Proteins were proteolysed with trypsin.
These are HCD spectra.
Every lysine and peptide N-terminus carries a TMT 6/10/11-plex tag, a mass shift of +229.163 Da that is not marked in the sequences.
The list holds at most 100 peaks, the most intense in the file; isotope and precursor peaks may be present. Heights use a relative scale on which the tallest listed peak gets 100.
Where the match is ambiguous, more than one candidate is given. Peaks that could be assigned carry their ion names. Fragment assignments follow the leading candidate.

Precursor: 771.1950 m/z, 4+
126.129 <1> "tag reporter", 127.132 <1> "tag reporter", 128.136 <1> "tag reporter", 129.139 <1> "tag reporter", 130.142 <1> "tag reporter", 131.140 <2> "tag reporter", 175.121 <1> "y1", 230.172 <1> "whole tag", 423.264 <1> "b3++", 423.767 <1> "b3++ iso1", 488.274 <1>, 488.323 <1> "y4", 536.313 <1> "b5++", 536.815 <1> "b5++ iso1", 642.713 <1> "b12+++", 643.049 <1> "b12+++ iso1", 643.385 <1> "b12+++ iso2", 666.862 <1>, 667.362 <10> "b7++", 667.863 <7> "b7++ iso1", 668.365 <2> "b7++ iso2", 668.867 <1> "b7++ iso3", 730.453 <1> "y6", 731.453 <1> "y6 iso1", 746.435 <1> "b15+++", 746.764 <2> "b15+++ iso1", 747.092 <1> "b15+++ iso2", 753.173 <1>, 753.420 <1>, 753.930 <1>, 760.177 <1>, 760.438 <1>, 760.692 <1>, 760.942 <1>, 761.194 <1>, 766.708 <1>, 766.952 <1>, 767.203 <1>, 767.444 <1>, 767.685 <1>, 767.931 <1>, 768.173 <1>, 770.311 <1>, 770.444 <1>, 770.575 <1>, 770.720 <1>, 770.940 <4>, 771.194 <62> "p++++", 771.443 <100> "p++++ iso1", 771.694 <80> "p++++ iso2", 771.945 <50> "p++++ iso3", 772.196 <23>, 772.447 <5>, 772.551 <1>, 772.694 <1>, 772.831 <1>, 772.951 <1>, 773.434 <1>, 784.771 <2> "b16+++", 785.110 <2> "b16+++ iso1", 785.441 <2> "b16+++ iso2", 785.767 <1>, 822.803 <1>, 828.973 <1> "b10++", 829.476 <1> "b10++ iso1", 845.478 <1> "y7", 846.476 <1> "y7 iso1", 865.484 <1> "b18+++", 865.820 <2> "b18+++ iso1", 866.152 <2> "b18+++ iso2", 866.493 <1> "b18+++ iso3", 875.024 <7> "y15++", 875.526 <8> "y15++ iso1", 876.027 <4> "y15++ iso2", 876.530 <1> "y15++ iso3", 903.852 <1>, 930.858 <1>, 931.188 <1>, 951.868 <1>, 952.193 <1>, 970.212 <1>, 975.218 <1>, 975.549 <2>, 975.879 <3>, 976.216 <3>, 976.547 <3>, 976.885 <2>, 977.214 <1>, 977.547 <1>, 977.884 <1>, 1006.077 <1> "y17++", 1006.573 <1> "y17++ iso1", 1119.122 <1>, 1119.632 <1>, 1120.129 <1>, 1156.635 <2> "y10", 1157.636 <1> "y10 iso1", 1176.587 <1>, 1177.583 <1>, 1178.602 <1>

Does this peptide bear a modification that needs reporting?
No reportable modification.

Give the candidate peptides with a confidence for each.
#1 EEKPEFDPILLRPVDDLELTVR (confidence 99%)

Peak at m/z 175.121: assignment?
The peak at m/z 175.121 comes from y1, that is, the last residue (R), charge 1+.

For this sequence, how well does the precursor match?
m/z calculated: 771.1864. Resulting error: +11.2 ppm.